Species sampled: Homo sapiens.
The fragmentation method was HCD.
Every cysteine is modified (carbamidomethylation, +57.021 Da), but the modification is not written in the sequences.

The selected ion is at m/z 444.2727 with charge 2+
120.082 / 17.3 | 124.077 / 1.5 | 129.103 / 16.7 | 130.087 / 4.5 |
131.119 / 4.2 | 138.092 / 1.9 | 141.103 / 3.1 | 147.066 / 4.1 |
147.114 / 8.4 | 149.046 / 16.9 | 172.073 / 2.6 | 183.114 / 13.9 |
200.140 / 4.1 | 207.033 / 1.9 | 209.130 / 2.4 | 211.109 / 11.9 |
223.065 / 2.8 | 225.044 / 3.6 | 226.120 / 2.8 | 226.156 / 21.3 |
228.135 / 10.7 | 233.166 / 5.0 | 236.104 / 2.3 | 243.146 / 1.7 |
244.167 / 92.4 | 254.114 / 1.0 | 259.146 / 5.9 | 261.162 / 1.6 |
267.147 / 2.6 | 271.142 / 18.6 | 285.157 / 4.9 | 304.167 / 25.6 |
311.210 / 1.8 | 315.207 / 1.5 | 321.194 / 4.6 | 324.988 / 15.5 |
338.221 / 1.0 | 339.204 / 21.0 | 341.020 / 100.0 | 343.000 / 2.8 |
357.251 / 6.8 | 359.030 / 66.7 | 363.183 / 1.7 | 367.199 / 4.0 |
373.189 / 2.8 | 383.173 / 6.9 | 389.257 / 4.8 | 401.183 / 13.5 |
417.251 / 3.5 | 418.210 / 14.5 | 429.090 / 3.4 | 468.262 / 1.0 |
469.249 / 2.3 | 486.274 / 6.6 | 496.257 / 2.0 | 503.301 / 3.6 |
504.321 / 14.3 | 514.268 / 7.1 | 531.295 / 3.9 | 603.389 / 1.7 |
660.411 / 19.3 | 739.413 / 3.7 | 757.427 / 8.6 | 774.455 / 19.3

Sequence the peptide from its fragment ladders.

The neutral mass calculated from the precursor m/z 444.2727 and charge 2+ is 886.531 Da.

y-ion ladder, read starting at the C-terminus, from H2O plus a proton (19.018):
y1 147.114: +128.096 = K
y2 244.167: +97.053 = P
y3 357.251: +113.084 = L/I
y4 504.321: +147.070 = F
y5 603.389: +99.068 = V
y6 660.411: +57.022 = G
y7 774.455: +114.044 = N
Taking the last y ion from MH+ leaves 113.08 = L/I

Reading the b ions from the N-terminus, with a proton (1.007) as the start:
b2 228.135: +227.128 = a gap (could be A + R, or L/I + N, or Q + V, in either order)
b3 285.157: +57.022 = G
b5 531.295: +246.138 = a gap (could be F + V, in either order)
From the final b ion to the whole peptide (MH+ minus water): 338.23 = a stretch of undetermined residues

Matched to INGVFIPK, 886.528 Da calc. Telling L from I takes more than these masses.

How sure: high, 99%
Assignments:
  147.114 y1
  244.167 y2
  357.251 y3
  504.321 y4
  603.389 y5
  660.411 y6
  774.455 y7
  228.135 b2
  285.157 b3
  531.295 b5
  129.103 y1-H2O
  130.087 y1-NH3
  226.156 y2-H2O
  757.427 y7-NH3
  211.109 b2-NH3
  267.147 b3-H2O
  367.199 b4-NH3
  514.268 b5-NH3
  200.140 a2
  503.301 a5
  271.142 int. NGV
  304.167 int. GVF
  417.251 int. GVFI
  418.210 int. NGVF
  120.082 imm F